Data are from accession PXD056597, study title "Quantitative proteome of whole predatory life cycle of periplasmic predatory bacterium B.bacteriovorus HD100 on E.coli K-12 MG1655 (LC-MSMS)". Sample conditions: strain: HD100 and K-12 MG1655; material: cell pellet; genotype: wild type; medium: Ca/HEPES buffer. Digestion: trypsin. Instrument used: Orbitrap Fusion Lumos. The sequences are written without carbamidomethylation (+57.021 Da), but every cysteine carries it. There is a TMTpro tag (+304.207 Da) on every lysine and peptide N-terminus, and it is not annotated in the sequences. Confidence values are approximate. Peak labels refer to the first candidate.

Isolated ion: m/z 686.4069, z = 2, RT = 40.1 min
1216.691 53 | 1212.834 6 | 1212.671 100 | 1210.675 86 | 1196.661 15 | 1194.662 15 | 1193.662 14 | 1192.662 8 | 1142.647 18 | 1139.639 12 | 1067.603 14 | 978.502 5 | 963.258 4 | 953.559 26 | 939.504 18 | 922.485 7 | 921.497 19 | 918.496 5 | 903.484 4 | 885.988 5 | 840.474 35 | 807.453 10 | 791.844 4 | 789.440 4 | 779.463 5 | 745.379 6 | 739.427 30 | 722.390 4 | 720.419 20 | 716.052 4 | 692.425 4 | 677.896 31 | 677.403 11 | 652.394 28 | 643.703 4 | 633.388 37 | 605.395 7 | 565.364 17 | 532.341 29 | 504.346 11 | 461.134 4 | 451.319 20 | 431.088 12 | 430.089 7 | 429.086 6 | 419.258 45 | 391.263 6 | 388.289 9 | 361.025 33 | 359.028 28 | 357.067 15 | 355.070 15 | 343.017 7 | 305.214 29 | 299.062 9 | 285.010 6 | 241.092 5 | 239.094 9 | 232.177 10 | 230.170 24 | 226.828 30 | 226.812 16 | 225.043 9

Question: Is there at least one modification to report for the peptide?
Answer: No, none.

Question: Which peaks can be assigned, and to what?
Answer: 451.319 (y1+), 565.364 (y2+), 652.394 (y3+), 739.427 (y4+), 840.474 (y5+), 953.559 (y6+), 419.258 (b1+), 532.341 (b2+), 633.388 (b3+), 720.419 (b4+), 807.453 (b5+), 921.497 (b6+), 789.440 (b5-H2O+), 903.484 (b6-H2O+), 391.263 (a1+), 504.346 (a2+), 605.395 (a3+), 692.425 (a4+), 779.463 (a5+), 677.403 (precursor-H2O++), 677.896 (precursor-NH3++), 305.214 (intact tag)

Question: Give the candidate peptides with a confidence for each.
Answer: NLTSSNK (confidence 99%)

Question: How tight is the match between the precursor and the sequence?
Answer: Calc. m/z 686.4080, error -1.6 ppm.

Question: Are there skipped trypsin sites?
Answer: None were missed.